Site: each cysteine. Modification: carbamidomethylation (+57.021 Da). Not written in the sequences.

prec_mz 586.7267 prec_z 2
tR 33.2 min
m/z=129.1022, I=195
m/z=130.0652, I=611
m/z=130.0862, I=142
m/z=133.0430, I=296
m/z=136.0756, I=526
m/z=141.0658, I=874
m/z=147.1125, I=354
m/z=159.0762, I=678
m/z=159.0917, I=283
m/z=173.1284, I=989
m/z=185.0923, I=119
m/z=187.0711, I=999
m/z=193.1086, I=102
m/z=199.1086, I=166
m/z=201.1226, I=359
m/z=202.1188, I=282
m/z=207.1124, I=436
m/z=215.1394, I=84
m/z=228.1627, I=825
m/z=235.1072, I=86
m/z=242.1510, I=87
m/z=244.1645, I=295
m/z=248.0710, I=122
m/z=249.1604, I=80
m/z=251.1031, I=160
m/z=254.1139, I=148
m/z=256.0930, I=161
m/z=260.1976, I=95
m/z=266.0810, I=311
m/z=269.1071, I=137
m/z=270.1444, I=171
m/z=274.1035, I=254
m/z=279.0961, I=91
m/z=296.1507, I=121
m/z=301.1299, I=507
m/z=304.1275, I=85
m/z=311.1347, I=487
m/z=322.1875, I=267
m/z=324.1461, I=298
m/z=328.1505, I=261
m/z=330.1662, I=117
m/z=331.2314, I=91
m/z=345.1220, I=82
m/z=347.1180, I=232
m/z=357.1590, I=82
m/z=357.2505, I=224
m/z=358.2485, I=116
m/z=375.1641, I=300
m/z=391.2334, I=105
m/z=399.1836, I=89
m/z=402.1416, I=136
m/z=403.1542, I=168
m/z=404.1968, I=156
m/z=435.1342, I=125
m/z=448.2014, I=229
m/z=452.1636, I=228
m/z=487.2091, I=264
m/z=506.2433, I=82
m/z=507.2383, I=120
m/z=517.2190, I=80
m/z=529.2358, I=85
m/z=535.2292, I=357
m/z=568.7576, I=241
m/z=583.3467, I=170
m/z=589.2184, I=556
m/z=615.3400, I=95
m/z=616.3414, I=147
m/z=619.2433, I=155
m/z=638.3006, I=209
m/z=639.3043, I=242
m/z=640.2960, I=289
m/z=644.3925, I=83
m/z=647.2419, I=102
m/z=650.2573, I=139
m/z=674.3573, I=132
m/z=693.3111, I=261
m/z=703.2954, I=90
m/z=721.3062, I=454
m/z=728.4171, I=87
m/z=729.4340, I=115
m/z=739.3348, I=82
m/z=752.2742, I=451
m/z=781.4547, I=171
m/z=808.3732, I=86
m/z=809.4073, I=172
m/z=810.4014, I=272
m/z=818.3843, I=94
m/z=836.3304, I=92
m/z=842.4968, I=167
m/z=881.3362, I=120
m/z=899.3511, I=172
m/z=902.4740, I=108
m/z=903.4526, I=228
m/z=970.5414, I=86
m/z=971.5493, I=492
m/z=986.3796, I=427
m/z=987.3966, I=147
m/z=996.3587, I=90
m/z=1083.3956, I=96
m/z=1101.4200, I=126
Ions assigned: Imm-C(cam) at 133.0430 | Imm-Y at 136.0756 | a2+ at 159.0762 | Imm-W at 159.0917 | b2+ at 187.0711 | y2-H2O+ at 248.0710 | b3-H2O+ at 256.0930 | y2+ at 266.0810 | b3+ at 274.1035 | b4-H2O+ at 403.1542 | int. FYH at 448.2014 | y3+ at 452.1636 | int. YHW at 487.2091 | int. SFYH at 535.2292 | y4+ at 589.2184 | int. YHWC at 647.2419 | b6-H2O+ at 703.2954 | b6+ at 721.3062 | y5+ at 752.2742 | y6-H2O+ at 881.3362 | y6+ at 899.3511 | y7+ at 986.3796 | y8-H2O+ at 1083.3956 | y8+ at 1101.4200
Plausible peptides:
1) ADSFYHWCS	firm, 99%
Modified residues: only the fixed ones
Intensity explained: 32%
Bond coverage: 7 of 8
Taxon: Equus caballus
Precursor neutral mass: 1171.439 Da

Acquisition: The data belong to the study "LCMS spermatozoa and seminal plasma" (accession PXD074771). Material from Equus caballus was analysed. Paired proteomic comparison of seminal plasma and spermatozoa fractions obtained from the same ejaculates of adult stallions. The aim is to compare abundance-based functional specialization between the two semen compartments. Conditions of this sample: material: spermatozoa (semen pellet). Cleaved with trypsin. Peptides were fragmented with HCD and the spectra were recorded on Q Exactive HF.